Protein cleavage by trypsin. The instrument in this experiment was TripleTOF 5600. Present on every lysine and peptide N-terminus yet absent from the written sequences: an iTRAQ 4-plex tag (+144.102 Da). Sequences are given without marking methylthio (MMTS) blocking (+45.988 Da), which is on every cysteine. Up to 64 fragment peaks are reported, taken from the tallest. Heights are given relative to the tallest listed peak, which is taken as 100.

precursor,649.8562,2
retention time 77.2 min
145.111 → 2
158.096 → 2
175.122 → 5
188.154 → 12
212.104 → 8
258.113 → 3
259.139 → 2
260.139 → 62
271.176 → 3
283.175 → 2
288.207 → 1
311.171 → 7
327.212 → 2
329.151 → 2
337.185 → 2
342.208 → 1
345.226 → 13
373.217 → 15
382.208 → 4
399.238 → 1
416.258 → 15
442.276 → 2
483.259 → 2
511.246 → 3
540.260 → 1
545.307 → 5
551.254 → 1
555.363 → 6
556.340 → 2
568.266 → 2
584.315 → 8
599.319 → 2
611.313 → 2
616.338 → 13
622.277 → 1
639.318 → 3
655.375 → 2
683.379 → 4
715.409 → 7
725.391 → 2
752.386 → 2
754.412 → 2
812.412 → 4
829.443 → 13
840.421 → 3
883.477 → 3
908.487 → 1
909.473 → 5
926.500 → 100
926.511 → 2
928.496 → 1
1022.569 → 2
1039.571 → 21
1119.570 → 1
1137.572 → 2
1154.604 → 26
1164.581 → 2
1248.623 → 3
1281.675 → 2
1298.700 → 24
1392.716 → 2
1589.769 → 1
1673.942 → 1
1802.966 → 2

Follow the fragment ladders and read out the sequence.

Precursor neutral mass is 1297.698 Da (m/z 649.8562, charge state 2+).

y series (read from the C-terminus; start 19.018, water plus a proton):
y1 175.122: +156.104 = R
y2 288.207: +113.085 = L/I
y? 416.258: +128.051 = a gap, perhaps Q, or A + G
y? 545.307: +129.049 = E
y? 616.338: +71.031 = A
y? 715.409: +99.071 = V
y? 829.443: +114.034 = N
y? 926.511: +97.068 = P
The last y ion falls 372.19 short of MH+, which corresponds to a gap, perhaps D + L/I, or E + V, or M + P, or N + N, after taking off the terminal +144.10

b series from the N-terminal end, starting value H+ (1.007):
b1 260.139: +259.132 = D with the terminal +144.10
b2 373.217: +113.078 = L/I
b4 584.315: +211.098 = a gap, perhaps N + P
b5 683.379: +99.064 = V
b6 754.412: +71.033 = A

Reading, N- to C-terminus: DLPNVAE{128.051}LR (unresolved stretches are given as masses). L stands for leucine or isoleucine, which have the same mass.

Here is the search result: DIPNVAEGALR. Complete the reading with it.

Gap 128.051 -> GA (128.059)
The peptide's calculated mass is 1297.711 Da.

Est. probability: 0.99
Fragment assignments:
mz,ion
145.111,intact tag
175.122,y1
212.104,int(PN)
260.139,b1
271.176,y2-NH3
288.207,y2
311.171,int(PNV)
342.208,y3-NH3
345.226,a2
373.217,b2
382.208,int(PNVA)
399.238,y4-NH3
416.258,y4
442.276,a3
545.307,y5
584.315,b4
599.319,y6-NH3
616.338,y6
683.379,b5
715.409,y7
754.412,b6
812.412,y8-NH3
829.443,y8
883.477,b7
908.487,y9-H2O
909.473,y9-NH3
926.511,y9
1022.569,y10-NH3
1039.571,y10